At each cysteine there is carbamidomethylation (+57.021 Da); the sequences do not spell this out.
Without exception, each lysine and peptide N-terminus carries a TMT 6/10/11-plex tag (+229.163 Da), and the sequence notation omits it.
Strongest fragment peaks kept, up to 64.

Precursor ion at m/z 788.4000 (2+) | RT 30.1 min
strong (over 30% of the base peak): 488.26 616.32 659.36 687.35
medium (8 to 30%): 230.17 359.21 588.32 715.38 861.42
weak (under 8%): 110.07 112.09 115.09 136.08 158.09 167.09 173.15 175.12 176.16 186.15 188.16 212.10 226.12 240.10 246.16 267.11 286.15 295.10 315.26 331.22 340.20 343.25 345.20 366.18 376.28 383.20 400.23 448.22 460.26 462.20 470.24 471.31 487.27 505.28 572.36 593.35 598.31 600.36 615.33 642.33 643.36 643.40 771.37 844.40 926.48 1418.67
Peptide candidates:
1) LQEDPNYSPQR	0.90
Elemental formula: C65[13C]4H107N18[15N]O23; Error: -2.4 ppm; Matched intensity: 23%; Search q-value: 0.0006; Protein: Large proline-rich protein BAG6 (Bag6, Q9Z1R2); Organism: Mus musculus
Peak annotations: 112.09 = Imm-R-NH3, 136.08 = Imm-Y, 158.09 = y1-NH3, 175.12 = y1, 230.17 = tag ion, 286.15 = y2-NH3, 315.26 = a1, 343.25 = b1, 383.20 = y3-NH3, 400.23 = y3, 470.24 = y4-NH3, 471.31 = b2, 487.27 = y4, 572.36 = a3, 715.38 = b4, 844.40 = y7-NH3, 861.42 = y7, 926.48 = b6

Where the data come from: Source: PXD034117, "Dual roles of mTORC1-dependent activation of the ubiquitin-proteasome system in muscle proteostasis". The sample derives from Mus musculus. The sample: material: skeletal muscle. Digest: trypsin. Spectrometer: Q Exactive HF.